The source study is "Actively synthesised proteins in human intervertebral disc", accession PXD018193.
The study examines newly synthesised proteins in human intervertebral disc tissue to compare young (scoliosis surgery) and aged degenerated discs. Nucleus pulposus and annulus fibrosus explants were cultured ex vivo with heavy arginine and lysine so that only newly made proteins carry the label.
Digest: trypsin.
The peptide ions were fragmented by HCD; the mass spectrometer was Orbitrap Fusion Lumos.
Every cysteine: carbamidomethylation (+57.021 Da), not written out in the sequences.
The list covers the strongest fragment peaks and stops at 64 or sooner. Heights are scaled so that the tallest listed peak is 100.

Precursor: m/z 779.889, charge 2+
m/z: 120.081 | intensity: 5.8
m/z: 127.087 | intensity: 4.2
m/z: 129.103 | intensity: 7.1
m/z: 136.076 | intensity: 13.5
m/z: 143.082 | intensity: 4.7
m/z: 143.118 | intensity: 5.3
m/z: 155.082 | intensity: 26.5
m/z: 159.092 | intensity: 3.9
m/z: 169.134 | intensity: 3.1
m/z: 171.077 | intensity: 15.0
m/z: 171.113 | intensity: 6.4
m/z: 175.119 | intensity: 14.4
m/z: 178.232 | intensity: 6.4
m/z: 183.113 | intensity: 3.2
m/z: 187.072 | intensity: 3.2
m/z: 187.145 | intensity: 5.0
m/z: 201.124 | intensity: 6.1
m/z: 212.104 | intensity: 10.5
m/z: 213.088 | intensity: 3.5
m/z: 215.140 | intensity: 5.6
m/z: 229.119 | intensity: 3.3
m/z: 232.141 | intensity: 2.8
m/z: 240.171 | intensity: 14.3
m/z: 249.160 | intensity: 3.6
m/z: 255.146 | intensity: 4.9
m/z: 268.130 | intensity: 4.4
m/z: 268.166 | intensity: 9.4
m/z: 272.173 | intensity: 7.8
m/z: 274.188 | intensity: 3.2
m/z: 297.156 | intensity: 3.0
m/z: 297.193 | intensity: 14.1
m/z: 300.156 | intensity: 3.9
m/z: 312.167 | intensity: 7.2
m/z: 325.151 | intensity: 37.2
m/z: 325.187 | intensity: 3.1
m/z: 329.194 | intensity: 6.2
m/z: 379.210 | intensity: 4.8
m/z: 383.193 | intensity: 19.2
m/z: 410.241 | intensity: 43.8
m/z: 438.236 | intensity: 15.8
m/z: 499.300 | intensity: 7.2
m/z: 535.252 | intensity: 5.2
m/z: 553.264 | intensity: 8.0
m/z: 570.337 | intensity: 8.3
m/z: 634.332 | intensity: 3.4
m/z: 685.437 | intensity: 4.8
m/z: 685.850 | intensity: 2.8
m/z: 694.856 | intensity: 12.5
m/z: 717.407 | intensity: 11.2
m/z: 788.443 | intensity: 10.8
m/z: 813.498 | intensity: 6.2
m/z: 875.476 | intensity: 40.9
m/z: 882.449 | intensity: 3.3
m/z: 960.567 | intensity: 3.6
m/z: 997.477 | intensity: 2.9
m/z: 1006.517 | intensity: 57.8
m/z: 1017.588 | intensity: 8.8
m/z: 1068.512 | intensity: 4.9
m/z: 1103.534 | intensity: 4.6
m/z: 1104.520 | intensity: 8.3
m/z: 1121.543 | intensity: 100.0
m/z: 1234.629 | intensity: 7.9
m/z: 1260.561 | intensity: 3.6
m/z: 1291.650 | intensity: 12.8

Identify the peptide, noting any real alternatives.
P(ox)GPGIDMSAFAGLGPR (confidence 95%)

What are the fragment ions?
120.08 → imm(F)
127.09 → internal GP-CO
143.08 → a2
143.12 → internal GI-CO
155.08 → internal GP
171.08 → b2
171.11 → internal GI
175.12 → y1
201.12 → internal ID-CO
212.10 → internal GPG
229.12 → internal ID
255.15 → y2-NH3
268.13 → b3
268.17 → internal PGI
272.17 → y2
297.16 → a4
312.17 → y3-NH3
325.15 → b4
325.19 → internal GPGI
329.19 → y3
383.19 → internal PGID
410.24 → a5
438.24 → b5
499.30 → y5
535.25 → b6-H2O
553.26 → b6
570.34 → y6
685.85 → y14-H2O 2+
694.86 → y14 2+
717.41 → y7
788.44 → y8
875.48 → y9
1006.52 → y10
1103.53 → y11-H2O
1104.52 → y11-NH3
1121.54 → y11
1234.63 → y12
1291.65 → y13

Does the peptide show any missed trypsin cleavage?
No missed cleavages.

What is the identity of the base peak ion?
m/z 1121.543, ion y11, the last 11 residues (DMSAFAGLGPR), charge 1+.

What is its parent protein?
Collagen alpha-1(II) chain (COL2A1, P02458), residues 1214 to 1229.